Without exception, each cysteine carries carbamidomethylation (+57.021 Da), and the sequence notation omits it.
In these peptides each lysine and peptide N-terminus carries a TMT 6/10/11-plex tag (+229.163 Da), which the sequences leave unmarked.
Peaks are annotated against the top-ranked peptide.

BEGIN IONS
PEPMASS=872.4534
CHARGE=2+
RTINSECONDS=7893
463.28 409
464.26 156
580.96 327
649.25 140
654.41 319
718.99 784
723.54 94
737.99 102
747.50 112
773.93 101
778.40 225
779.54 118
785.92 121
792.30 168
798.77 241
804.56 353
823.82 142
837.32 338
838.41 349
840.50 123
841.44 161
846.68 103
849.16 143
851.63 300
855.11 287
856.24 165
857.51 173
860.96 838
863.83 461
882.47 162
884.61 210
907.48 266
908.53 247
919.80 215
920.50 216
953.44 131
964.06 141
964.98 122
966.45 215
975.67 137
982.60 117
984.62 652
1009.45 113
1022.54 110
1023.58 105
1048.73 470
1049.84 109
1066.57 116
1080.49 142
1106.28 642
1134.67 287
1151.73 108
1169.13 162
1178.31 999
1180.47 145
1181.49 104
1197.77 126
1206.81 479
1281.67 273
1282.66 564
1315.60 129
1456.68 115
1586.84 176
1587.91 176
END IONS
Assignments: 863.83 precursor-H2O 2+; 463.28 y2; 837.32 b5; 1281.67 b9; 907.48 y6; 778.40 y5; 966.45 b6; 464.26 y2 M+1; 779.54 y5 M+1; 1022.54 y7
First choice: SLYEDELSDSK (tentative)
Precursor neutral mass: 1742.892 Da

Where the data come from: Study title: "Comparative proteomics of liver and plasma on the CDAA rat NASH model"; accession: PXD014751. Source organism: Rattus norvegicus. The sample: strain: Han Wistar (RjHan:WI); time: 12 weeks on diet; diet: CDAA and CSAA animals mixed in one TMT plex. The enzyme used for digestion was trypsin. Acquisition details: instrument Orbitrap Fusion Lumos, fragmentation CID. The fragment scans are low resolution (about ±0.5 m/z).